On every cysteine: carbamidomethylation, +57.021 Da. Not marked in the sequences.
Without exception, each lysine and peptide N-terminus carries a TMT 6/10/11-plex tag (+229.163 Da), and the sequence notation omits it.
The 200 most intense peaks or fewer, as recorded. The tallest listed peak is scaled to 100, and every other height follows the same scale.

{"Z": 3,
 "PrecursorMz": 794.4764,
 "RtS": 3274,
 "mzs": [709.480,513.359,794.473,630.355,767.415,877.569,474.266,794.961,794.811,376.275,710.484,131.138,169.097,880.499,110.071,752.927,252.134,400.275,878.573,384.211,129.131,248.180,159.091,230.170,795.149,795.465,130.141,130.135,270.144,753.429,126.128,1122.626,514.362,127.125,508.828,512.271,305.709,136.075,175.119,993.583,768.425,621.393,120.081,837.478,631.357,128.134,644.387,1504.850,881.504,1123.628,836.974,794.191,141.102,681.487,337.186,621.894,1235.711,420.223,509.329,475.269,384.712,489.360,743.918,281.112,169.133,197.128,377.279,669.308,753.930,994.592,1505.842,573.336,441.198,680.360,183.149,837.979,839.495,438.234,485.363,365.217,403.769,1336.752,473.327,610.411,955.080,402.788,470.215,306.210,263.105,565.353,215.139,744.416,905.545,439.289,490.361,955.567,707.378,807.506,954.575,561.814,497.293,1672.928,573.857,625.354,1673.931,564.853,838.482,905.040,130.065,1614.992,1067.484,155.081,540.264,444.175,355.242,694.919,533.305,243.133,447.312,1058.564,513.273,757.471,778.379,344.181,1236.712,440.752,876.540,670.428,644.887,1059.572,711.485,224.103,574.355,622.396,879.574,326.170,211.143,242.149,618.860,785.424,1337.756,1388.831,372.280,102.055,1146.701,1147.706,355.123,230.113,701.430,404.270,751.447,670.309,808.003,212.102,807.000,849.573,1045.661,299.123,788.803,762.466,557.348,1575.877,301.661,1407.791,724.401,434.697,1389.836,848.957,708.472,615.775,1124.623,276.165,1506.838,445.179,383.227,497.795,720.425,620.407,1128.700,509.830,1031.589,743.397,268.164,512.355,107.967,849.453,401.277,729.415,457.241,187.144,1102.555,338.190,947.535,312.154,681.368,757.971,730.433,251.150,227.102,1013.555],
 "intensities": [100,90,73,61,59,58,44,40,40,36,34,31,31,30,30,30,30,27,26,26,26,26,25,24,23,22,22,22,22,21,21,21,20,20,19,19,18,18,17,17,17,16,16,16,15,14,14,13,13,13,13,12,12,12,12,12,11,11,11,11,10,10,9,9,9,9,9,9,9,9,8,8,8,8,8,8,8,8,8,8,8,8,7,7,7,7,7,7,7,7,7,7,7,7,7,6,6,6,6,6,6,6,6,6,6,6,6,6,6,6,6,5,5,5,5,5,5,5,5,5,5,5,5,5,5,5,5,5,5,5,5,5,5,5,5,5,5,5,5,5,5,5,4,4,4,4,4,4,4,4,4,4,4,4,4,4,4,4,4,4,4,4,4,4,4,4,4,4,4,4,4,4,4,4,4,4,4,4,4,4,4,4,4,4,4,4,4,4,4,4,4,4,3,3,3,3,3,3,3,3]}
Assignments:
175.119	y1 +R
276.165	y2 +T
474.266	y4 +PT
573.336	y5 +V
630.355	y6 +G
767.415	y7 +H
384.211	y7++
880.499	y8 +L
440.752	y8++
993.583	y9 +I
497.293	y9++
1122.626	y10 +E
561.814	y10++
1235.711	y11 +I
1336.752	y12 +T
1407.791	y13 +A
1504.850	y14 +P
752.927	y14++
1575.877	y15 +A
1672.928	y16 +P
836.974	y16++
400.275	b2 +GL
513.359	b3 +I
610.411	b4 +P
709.480	b5 +V
877.569	b7 +PA
1045.661	b9 +PA
1146.701	b10 +T
1388.831	b12 +IE
1614.992	b14 +IL
876.540	b15++ +H
905.040	b16++ +G
954.575	b17++ +V
457.241	y4-NH3
743.918	y14-H2O++
1128.700	b10-H2O
372.280	a2
485.363	a3
681.487	a5
849.573	a7
788.803	precursor-NH3+++
794.473	precursor+++
141.102	internal-PA-CO
169.097	internal-PA
169.133	internal-PV-CO
183.149	internal-IP-CO
187.144	internal-TI-CO
197.128	internal-PV
211.143	internal-IP
215.139	internal-TI
243.133	internal-IE
251.150	internal-LH
252.134	internal-PAT-H2O
268.164	internal-VPA
270.144	internal-PAT
326.170	internal-TIE-H2O
337.186	internal-PAPA
344.181	internal-TIE
365.217	internal-PVPA
383.227	internal-PATI
438.234	internal-PAPAT
512.271	internal-PATIE
533.305	internal-PVPAPA
625.354	internal-PATIEI
102.055	immonium E
110.071	immonium H
230.170	whole tag
126.128	tag reporter
127.125	tag reporter
128.134	tag reporter
129.131	tag reporter
130.135	tag reporter
130.141	tag reporter
131.138	tag reporter
338.190	internal-PAPA isotope
384.712	y7++ isotope
401.277	b2 isotope
475.269	y4 isotope
497.795	y9++ isotope
513.273	internal-PATIE isotope
514.362	b3 isotope
631.357	y6 isotope
710.484	b5 isotope
711.485	b5 2nd isotope
744.416	y14-H2O++ isotope
753.429	y14++ isotope
753.930	y14++ 2nd isotope
768.425	y7 isotope
794.811	precursor+++ isotope
795.149	precursor+++ 2nd isotope
837.478	y16++ isotope
837.979	y16++ 2nd isotope
838.482	y16++ 3rd isotope
878.573	b7 isotope
879.574	b7 2nd isotope
881.504	y8 isotope
905.545	b16++ isotope
955.080	b17++ isotope
994.592	y9 isotope
1123.628	y10 isotope
1124.623	y10 2nd isotope
1147.706	b10 isotope
1236.712	y11 isotope
1337.756	y12 isotope
1389.836	b12 isotope
1505.842	y14 isotope
1506.838	y14 2nd isotope
1673.931	y16 isotope
What it could be:
1) GLIPVPAPATIEILHGVPTTR: very strong, 99%
Modifications: only the fixed ones | Calculated monoisotopic mass: 2380.4045 Da | Error: +1.2 ppm | Share of listed intensity explained: 70% | Bonds covered: 18 of 20 | From protein: Putative nickel insertion protein (larC, A0ABX6NDQ7) | Protein positions: 256-276 | Protein's organism: Oceanidesulfovibrio marinus | Observed mass: 2380.407 Da | Order taken from the database: G1-L2, P18-T19

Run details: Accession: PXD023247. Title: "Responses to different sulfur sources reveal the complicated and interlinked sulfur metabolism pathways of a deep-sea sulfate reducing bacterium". The origin of the sample is Oceanidesulfovibrio marinus. Experimental condition: run type: fraction series; strain: CS1; material: cells. The digest was prepared with trypsin. The peptide ions were fragmented by HCD; the mass spectrometer was Q Exactive Plus.